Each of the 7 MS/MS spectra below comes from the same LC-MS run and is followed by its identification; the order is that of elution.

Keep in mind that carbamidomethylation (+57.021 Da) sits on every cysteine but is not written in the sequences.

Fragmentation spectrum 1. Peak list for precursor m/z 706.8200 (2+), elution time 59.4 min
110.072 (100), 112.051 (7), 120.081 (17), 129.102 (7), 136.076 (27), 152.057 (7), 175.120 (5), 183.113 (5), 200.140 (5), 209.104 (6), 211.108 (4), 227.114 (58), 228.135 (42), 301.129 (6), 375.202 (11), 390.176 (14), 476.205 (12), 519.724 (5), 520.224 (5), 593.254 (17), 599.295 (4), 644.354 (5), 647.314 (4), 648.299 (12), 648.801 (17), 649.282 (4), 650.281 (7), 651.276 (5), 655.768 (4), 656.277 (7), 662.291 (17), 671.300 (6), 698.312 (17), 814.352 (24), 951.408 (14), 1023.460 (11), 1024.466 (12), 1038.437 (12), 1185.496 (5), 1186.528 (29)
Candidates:
1) LNFSHGTHEYHA, probability 0.99
Modified residues: none | Formula: C63H85N19O19 | Precursor error: -1.0 ppm | Cleavages seen: 9 of 11 | Organism: Homo sapiens | Order not fixed by the main ion series: G6-T7, H8-E9
Ions assigned: immonium H = 110.072 | immonium F = 120.081 | immonium Y = 136.076 | a2 = 200.140 | y2-H2O = 209.104 | b2-NH3 = 211.108 | y2 = 227.114 | b2 = 228.135 | int(YH) = 301.129 | b3 = 375.202 | y3 = 390.176 | y8^2 = 476.205 | y9^2 = 519.724 | y9^2 iso1 = 520.224 | y10^2 = 593.254 | b5 = 599.295 | y11^2 = 650.281 | y5 = 656.277 | b11^2 = 662.291 | precursor-NH3^2 = 698.312 | y7 = 814.352 | y8 = 951.408 | b9 = 1023.460 | b9 iso1 = 1024.466 | y9 = 1038.437 | y10 = 1185.496 | b10 = 1186.528

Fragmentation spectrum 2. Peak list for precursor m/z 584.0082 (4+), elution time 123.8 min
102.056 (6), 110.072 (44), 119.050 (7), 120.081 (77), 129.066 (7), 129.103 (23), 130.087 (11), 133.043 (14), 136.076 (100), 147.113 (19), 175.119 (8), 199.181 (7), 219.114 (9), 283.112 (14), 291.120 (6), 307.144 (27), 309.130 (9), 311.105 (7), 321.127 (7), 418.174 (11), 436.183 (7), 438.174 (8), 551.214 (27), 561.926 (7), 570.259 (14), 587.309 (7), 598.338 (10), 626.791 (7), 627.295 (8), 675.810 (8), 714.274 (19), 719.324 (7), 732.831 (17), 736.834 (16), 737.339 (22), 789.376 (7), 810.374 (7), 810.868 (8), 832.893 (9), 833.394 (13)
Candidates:
1) GNHECASINRIYGFYDECK, probability 0.99
Modified residues: only the fixed ones | Formula: C99H145N29O33S2 | Precursor error: +1.5 ppm | Cleavages seen: 14 of 18 | Order not fixed by the main ion series: G1-H3, C5-A6, Y12-G13
Ions assigned: immonium E = 102.056 | immonium H = 110.072 | immonium F = 120.081 | y1-H2O = 129.103 | y1-NH3 = 130.087 | immonium C(cam) = 133.043 | immonium Y = 136.076 | y1 = 147.113 | b3-H2O = 291.120 | y2 = 307.144 | b3 = 309.130 | y3-H2O = 418.174 | y3 = 436.183 | b4 = 438.174 | y4 = 551.214 | b10^2 = 570.259 | b11^2 = 626.791 | b11^2 iso1 = 627.295 | y10^2 = 675.810 | y5 = 714.274 | y11^2 = 732.831 | b13^2 = 736.834 | b13^2 iso1 = 737.339 | y12^2 = 789.376 | b14^2 = 810.374 | y13^2 = 832.893 | y13^2 iso1 = 833.394

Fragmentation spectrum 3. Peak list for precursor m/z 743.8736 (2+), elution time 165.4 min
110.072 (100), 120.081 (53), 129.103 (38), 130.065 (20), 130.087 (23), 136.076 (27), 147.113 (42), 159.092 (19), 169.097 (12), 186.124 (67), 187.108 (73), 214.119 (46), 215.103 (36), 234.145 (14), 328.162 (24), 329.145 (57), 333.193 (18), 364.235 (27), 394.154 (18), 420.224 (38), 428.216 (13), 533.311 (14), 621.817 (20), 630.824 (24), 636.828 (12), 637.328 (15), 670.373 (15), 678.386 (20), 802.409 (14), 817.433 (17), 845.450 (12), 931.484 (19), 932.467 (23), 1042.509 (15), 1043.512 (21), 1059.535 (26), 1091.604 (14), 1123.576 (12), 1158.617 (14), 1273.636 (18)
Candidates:
1) NVN(+0.98)VQNFHISWK, probability 0.85
2) N(+0.98)VNVQNFHISWK, probability 0.10
Modified residues: deamidation on N3 | Formula: C68H99N19O19 | Precursor error: -2.6 ppm | Cleavages seen: 10 of 11 | Organism: Homo sapiens | Order not fixed by the main ion series: N1-V2
Ions assigned for the leading candidate: immonium H = 110.072 | immonium F = 120.081 | y1-H2O = 129.103 | y1-NH3 = 130.087 | y1 = 147.113 | immonium W = 159.092 | a2 = 186.124 | int(VN(+0.98)-CO) = 187.108 | b2 = 214.119 | int(VN(+0.98)) = 215.103 | b3 = 329.145 | y2 = 333.193 | y3 = 420.224 | b4 = 428.216 | y4 = 533.311 | y10^2 = 637.328 | y5 = 670.373 | y6 = 817.433 | y7 = 931.484 | y8-NH3 = 1042.509 | y8 = 1059.535 | y9 = 1158.617 | y10 = 1273.636

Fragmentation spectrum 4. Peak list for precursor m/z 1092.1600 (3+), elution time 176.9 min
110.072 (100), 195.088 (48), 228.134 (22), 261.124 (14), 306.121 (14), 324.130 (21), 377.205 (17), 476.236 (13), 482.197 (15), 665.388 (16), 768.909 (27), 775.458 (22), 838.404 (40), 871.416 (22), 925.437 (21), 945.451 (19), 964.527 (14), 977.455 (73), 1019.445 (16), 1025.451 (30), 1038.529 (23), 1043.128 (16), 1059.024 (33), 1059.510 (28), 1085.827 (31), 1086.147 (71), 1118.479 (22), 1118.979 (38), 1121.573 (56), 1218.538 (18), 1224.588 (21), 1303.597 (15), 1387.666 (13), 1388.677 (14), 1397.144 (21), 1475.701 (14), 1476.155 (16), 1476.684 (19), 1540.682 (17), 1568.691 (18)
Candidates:
1) HGESAWNLENRFSGWYDADLSPAGHEEAK as its M+1 isotope, probability 0.90
Modified residues: none | Formula: C144H201N41O48 | Cleavages seen: 10 of 28 | Organism: Homo sapiens | Order not fixed by the main ion series: S4-A5, N7-D17, A18-D19, P22-H25, E26-K29
Ions assigned: immonium H = 110.072 | b2 = 195.088 | int(NL) = 228.134 | b3-H2O = 306.121 | b3 = 324.130 | y4 = 476.236 | b5 = 482.197 | y8 = 838.404 | y9 = 925.437 | b17^2 = 1025.451 | y10 = 1038.529 | precursor-H2O^3 = 1085.827 | precursor-NH3^3 = 1086.147 | b19^2 = 1118.479 | b19^2 iso1 = 1118.979 | b21^2 = 1218.538 | y12 = 1224.588 | y23^2 = 1303.597 | y26^2 = 1475.701 | y28^2 = 1568.691

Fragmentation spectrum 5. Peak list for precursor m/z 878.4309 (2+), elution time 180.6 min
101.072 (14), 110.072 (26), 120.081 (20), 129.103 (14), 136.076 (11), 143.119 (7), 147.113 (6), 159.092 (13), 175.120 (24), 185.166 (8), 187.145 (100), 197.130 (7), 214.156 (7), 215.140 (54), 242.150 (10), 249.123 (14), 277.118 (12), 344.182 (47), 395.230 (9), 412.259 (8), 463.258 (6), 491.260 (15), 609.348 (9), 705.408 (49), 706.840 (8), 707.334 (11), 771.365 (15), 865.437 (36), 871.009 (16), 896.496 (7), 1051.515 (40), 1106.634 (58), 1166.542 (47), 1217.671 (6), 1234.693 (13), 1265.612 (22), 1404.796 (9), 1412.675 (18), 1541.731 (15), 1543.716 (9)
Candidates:
1) TIQ(+0.98)FVDWCPTGFKVG, probability 0.90
Modified residues: deamidation on Q3 | Formula: C82H118N18O23S | Precursor error: +7.7 ppm | Cleavages seen: 7 of 14 | Order not fixed by the main ion series: T1-I2, P9-G15
Ions assigned: immonium F = 120.081 | immonium W = 159.092 | a2 = 187.145 | b2-H2O = 197.130 | b2 = 215.140 | int(Q(+0.98)F-CO) = 249.123 | int(Q(+0.98)F) = 277.118 | b3 = 344.182 | a4 = 463.258 | b4 = 491.260 | y7 = 705.408 | y12^2 = 706.840 | y13^2 = 771.365 | y8 = 865.437 | y9 = 1051.515 | y10 = 1166.542 | y11 = 1265.612 | y12 = 1412.675 | y13 = 1541.731

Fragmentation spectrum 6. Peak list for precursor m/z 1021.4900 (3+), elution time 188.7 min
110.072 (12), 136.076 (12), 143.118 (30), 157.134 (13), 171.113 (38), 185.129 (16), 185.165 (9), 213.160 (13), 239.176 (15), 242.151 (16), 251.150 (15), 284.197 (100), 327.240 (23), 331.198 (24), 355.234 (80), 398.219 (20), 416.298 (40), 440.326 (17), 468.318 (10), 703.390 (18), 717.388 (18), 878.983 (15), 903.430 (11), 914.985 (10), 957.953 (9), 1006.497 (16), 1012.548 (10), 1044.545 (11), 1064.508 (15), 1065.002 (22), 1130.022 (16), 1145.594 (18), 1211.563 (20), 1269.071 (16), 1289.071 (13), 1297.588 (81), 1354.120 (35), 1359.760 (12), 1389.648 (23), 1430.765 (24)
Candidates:
1) GLLALGDYMNVQCHACIGGTNVGEDIRK as its M+1 isotope, probability 0.90
Modified residues: only the fixed ones | Formula: C128H209N39O42S3 | Cleavages seen: 12 of 27 | Organism: Homo sapiens | Order not fixed by the main ion series: G1-L2, N10-V11, Q12-I17, G18-V22, G23-D25, I26-K28
Ions assigned: immonium H = 110.072 | immonium Y = 136.076 | a2 = 143.118 | int(LA-CO) = 157.134 | b2 = 171.113 | int(LA) = 185.129 | int(ALG) = 242.151 | b3 = 284.197 | a4 = 327.240 | b4 = 355.234 | y3 = 416.298 | a5 = 440.326 | b5 = 468.318 | y6 = 717.388 | y17^2 = 957.953 | y19^2 = 1064.508 | y19^2 iso1 = 1065.002 | y20^2 = 1130.022 | y11 = 1145.594 | y21^2 = 1211.563 | y22^2 = 1269.071 | y23-NH3^2 = 1289.071 | y23^2 = 1297.588 | y24^2 = 1354.120 | y25^2 = 1389.648

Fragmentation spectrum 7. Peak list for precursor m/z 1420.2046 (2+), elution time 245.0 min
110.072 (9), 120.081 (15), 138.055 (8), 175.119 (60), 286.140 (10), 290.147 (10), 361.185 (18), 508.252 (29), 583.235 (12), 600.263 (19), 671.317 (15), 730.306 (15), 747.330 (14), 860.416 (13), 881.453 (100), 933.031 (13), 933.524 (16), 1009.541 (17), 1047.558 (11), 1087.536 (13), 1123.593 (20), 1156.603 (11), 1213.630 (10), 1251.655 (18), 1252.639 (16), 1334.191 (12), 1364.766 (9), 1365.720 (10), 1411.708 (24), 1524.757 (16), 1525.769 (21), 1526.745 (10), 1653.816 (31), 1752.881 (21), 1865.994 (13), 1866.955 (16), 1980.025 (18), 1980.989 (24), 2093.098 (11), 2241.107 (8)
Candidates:
1) GDLENAFLNLVQCIQ(+0.98)NKPLYFADR, probability 0.90
Modified residues: deamidation on Q15 | Formula: C127H195N33O39S | Precursor error: -2.3 ppm | Cleavages seen: 18 of 23 | Organism: Homo sapiens | Order not fixed by the main ion series: G1-D2, E4-A6, N9-L10, P18-L19
Ions assigned: immonium F = 120.081 | y1 = 175.119 | b3 = 286.140 | y2 = 290.147 | y3 = 361.185 | y4 = 508.252 | b6-NH3 = 583.235 | b6 = 600.263 | y5 = 671.317 | b7-NH3 = 730.306 | b7 = 747.330 | b8 = 860.416 | y7 = 881.453 | y8 = 1009.541 | b10 = 1087.536 | y9 = 1123.593 | y10 = 1252.639 | y22^2 = 1334.191 | y11 = 1365.720 | precursor-NH3^2 = 1411.708 | y12 = 1525.769 | y13 = 1653.816 | y14 = 1752.881 | y16 = 1980.025 | y17 = 2093.098

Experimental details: Sample origin: Homo sapiens. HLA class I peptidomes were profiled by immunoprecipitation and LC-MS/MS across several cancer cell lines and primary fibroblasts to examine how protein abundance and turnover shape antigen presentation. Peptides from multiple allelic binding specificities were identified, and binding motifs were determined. The sample: material: cells; extract: HLA class I bound peptides (immunoprecipitation); fraction: SCX fraction 3. Which fragmentation method? HCD.